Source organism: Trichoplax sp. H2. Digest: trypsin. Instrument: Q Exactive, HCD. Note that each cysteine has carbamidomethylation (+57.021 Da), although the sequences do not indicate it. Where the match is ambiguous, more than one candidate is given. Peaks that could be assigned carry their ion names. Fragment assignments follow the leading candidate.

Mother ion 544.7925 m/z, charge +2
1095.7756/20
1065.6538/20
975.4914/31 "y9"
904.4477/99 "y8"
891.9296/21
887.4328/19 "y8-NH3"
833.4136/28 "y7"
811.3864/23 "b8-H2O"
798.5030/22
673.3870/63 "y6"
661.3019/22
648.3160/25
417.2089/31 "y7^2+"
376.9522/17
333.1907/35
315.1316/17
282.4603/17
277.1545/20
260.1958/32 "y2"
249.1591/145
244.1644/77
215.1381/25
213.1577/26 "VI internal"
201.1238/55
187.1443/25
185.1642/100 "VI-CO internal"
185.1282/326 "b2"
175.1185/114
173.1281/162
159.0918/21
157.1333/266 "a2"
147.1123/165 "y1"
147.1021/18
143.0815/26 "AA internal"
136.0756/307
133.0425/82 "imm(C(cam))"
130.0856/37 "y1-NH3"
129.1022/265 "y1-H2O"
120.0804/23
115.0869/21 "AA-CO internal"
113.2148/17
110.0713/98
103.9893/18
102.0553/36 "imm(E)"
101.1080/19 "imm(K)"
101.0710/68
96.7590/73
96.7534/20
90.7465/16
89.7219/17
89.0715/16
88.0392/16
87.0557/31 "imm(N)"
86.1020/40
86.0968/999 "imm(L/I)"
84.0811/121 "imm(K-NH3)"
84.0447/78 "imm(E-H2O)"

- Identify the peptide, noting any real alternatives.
  - IAACNAEVIK (confident)

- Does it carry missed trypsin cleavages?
  Count: 0.

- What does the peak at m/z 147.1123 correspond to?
  Ion: y1. m/z: 147.1123. Corresponds to the last residue (K), charge 1+.

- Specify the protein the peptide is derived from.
  serine--tRNA ligase (TRIADDRAFT_25588, B3RWV6, Trichoplax adhaerens), residues 115 to 124.